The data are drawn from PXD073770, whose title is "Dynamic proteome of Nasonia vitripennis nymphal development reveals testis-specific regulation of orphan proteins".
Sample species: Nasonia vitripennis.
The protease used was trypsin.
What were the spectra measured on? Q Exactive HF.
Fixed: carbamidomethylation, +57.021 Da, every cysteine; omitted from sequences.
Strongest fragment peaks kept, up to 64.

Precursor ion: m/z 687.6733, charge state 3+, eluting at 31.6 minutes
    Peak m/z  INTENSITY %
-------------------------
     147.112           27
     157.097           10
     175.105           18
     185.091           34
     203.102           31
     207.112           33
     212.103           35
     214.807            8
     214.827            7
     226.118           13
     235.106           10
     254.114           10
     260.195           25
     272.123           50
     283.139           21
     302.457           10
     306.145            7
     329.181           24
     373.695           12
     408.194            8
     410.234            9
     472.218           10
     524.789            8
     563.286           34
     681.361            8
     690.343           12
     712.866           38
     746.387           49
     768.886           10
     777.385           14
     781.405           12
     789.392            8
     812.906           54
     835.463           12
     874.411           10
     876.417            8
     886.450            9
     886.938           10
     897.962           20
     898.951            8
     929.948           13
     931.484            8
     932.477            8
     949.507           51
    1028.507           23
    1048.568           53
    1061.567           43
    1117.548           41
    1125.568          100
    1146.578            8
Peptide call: TTSFAEGNKPPANPQLGGM[Oxidation]K
Match confidence: high
Elemental formula: C88H141N25O30S
Precursor mass error: -0.8 ppm
Matched intensity: 66%
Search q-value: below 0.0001
Residues the ladder does not order: G7-K9, A12-N13, P14-L16, G17-M19
Fragment annotation:
mz,ion
147.112,y(1)
175.105,a(2)
185.091,b(2)-18
203.102,b(2)
207.112,SF-28 internal
212.103,NP internal
226.118,PQ internal
235.106,SF internal
272.123,b(3)-18
283.139,PAN internal
306.145,SFA internal
373.695,y(7)^2
408.194,y(4)
563.286,y(11)^2
712.866,y(14)^2
746.387,y(7)
768.886,y(15)-17^2
777.385,y(15)^2
812.906,y(16)^2
886.450,y(17)^2
897.962,y(18)-64^2
929.948,y(18)^2
931.484,y(9)
1028.507,y(10)
1061.567,y(11)-64
1125.568,y(11)